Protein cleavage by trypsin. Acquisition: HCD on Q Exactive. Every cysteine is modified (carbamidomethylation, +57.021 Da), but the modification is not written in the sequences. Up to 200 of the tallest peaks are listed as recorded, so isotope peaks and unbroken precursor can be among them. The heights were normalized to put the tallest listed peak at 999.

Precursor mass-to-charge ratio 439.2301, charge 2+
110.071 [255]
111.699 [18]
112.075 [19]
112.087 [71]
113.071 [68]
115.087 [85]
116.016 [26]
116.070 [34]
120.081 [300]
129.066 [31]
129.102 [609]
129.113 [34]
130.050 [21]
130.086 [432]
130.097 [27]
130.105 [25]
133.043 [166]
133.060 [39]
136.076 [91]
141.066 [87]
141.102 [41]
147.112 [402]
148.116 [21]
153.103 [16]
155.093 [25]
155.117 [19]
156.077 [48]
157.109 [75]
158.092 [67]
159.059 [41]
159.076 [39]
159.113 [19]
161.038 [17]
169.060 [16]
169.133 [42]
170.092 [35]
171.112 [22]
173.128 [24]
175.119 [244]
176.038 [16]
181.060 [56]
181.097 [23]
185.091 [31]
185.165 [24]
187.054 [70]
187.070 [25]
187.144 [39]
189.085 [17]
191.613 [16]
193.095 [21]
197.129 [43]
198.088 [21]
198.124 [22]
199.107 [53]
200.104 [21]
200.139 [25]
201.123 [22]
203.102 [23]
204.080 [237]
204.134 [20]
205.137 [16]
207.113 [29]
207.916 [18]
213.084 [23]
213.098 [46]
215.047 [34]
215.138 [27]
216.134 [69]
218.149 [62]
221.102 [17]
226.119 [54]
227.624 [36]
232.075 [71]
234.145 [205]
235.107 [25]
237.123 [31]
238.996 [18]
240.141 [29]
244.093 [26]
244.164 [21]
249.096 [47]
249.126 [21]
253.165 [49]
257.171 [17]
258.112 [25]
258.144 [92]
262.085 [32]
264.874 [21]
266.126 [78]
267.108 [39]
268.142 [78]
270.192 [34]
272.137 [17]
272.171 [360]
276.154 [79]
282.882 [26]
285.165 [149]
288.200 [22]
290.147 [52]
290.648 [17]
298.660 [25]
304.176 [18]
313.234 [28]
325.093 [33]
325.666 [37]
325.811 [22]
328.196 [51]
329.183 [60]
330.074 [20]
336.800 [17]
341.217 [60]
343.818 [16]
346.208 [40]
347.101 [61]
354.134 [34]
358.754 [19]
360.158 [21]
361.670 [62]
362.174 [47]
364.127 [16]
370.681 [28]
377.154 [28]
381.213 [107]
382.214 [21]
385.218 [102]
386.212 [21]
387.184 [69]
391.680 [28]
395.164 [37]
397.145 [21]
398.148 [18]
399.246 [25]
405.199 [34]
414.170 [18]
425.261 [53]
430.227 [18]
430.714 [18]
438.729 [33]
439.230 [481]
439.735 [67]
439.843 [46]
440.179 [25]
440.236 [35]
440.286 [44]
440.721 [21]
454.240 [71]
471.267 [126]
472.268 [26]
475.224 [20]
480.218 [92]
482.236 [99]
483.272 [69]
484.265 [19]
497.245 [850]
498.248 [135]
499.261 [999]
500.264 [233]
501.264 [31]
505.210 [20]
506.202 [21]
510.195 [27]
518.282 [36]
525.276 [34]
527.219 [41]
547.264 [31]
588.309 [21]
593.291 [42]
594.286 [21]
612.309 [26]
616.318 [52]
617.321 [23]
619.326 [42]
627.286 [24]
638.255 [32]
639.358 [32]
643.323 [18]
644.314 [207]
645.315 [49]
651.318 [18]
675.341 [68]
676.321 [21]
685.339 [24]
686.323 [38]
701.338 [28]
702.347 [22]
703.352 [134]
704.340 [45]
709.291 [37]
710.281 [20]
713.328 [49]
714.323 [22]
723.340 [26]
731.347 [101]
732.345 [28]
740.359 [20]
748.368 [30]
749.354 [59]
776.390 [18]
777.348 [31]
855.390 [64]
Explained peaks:
* 497.245 = b_4+
* 129.102 = y_1-H2O+
* 439.230 = precursor++
* 130.086 = y_1-NH3+
* 147.112 = y_1+
* 120.081 = Imm-F
* 644.314 = b_5+
* 234.145 = y_2+
* 285.165 = b_2+
* 498.248 = b_4+ 13C
* 703.352 = a_6+
* 381.213 = y_3+
* 731.347 = b_6+
* 480.218 = b_4-NH3+
* 268.142 = b_2-NH3+
* 112.087 = Imm-R-NH3
* 216.134 = y_2-H2O+
* 439.735 = precursor++ 13C
* 616.318 = a_5+
* 645.315 = b_5+ 13C
* 713.328 = b_6-H2O+
* 593.291 = y_5+
* 440.236 = precursor++ 13C2
* 129.113 = a_1+
* 732.345 = b_6+ 13C
* 627.286 = b_5-NH3+
* 617.321 = a_5+ 13C
* 714.323 = b_6-NH3+
* 382.214 = y_3+ 13C
* 249.126 = b_4++
* 148.116 = y_1+ 13C
* 430.714 = precursor-NH3++
* 430.227 = precursor-H2O++
* 257.171 = a_2+
Matches:
  RQPDFSK (prob. 95%)
Modifications: none
Calculated monoisotopic mass: 876.4454 Da
Error: +0.3 ppm
Share of listed intensity explained: 38%
Bonds covered: 4 of 6
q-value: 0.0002
Measured neutral mass: 876.446 Da
Residues whose order the peaks leave open: R1-Q2, P3-D4